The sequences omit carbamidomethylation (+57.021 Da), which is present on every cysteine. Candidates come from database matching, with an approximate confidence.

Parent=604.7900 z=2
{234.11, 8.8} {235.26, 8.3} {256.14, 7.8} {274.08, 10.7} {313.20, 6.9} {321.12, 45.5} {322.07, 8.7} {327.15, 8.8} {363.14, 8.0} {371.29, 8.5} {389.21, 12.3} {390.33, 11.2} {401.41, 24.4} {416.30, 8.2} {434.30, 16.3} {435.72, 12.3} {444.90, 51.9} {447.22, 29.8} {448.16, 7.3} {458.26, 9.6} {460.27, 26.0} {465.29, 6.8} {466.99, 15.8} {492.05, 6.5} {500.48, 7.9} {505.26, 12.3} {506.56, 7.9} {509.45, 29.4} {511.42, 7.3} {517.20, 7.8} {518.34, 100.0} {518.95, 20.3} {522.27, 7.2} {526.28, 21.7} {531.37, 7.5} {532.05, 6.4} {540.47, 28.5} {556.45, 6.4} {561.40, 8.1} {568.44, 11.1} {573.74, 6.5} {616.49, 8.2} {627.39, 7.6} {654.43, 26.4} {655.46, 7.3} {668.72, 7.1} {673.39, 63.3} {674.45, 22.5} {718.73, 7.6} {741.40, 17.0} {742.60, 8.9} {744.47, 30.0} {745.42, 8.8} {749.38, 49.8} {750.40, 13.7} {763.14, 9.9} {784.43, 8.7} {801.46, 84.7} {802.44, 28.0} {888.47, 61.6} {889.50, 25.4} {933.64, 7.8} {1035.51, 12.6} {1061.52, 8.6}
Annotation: 363.14 (y3); 460.27 (y4); 616.49 (y5); 673.39 (y6); 744.47 (y7); 801.46 (y8); 401.41 (y8^2); 888.47 (y9); 444.90 (y9^2); 1035.51 (y10); 518.34 (y10^2); 321.12 (b2); 465.29 (b4); 749.38 (b7); 933.64 (b9); 1061.52 (b10); 531.37 (b10^2); 784.43 (y8-NH3); 447.22 (b4-H2O); 674.45 (y6 isotope); 745.42 (y7 isotope); 750.40 (b7 isotope); 802.44 (y8 isotope); 889.50 (y9 isotope)
Best candidate: [+42.0106]-MFSGAGRPSKE
Posterior probability: 99%
Modified residues: acetylation on the N-terminus | Formula: C51H81N15O17S | Theoretical neutral mass: 1207.5656 Da | Error: -0.1 ppm | Cleavages seen: 10 of 10 | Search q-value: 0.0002 | Protein: Mitochondrial import receptor subunit tom5 (tom5, G2TRP7) | Protein positions: 1-11 | Neutral mass: 1207.565 Da | Stretches of unproven order: none

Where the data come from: Organism: Schizosaccharomyces pombe OY26. Sample conditions: strain: oy26; material: whole cell lysate; extract: in-gel digest with GluC. The enzyme used for digestion was Glu-C. Run on LTQ Orbitrap Elite, fragmented with CID. Fragment masses are of low resolution, good to about 0.5 m/z.